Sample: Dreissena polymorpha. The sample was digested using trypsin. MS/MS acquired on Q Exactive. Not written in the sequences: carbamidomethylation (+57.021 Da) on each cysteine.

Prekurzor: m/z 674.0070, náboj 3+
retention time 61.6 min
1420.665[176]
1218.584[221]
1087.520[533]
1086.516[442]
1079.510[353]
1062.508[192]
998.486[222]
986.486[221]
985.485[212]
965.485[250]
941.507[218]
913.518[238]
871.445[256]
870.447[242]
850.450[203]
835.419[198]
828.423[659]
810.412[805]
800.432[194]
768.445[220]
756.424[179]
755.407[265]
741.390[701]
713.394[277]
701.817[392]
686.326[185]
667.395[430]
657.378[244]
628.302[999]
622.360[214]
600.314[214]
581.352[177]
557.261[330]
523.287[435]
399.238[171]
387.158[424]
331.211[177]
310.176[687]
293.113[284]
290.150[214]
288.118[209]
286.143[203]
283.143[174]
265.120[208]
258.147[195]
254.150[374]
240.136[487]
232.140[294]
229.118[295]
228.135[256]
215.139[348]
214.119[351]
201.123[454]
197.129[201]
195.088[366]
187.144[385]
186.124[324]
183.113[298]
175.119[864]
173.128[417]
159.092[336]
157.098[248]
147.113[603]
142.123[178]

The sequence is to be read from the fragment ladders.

With a charge of 3+, the precursor at m/z 674.0070 amounts to 2018.999 Da as a neutral molecule.

y-ion series, C-terminus onward, starting at 19.018 (water plus a proton):
y1 147.113: +128.095 = K
y2 310.176: +163.063 = Y
y4 523.287: +213.111 = perhaps G + R, or N + V (order unknown)
y5 622.360: +99.073 = V
y7 850.450: +228.090 = perhaps M + P, or N + N (order unknown)
y8 965.485: +115.035 = D
y9 1079.510: +114.025 = N
Whole peptide (MH+) minus the last y ion: 940.50 = a gap, not read here

b ladder (N-terminus first), start = proton (1.007):
b 387.158: +386.151 = a gap, not read here
b 557.261: +170.103 = perhaps A + V, or G + L/I (order unknown)
b 628.302: +71.041 = A
b 741.390: +113.088 = L/I
b 828.423: +87.033 = S
b 941.507: +113.084 = L/I

Combined: (386.151 Da)(170.103 Da)ALSLND(228.090 Da)V(213.111 Da)YK. These steps give only the mass of each gap. I and L are not distinguished.

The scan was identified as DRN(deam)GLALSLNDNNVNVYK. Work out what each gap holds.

Gap 386.151 -> DRN(deam) (386.155)
Gap 170.103 -> GL (170.106)
Gap 228.090 -> NN (228.086)
Gap 213.111 -> NV (213.111)
Total: 2019.002 Da calculated, 2018.999 Da from the precursor.

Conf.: 95%
Assigned peaks: y1 147.113, y2 310.176, b3 387.158, y4 523.287, b5 557.261, a6 600.314, y5 622.360, b6 628.302, a7 713.394, b7 741.390, b8-H2O 810.412, b8 828.423, y7 850.450, b9 941.507, y8 965.485, y9 1079.510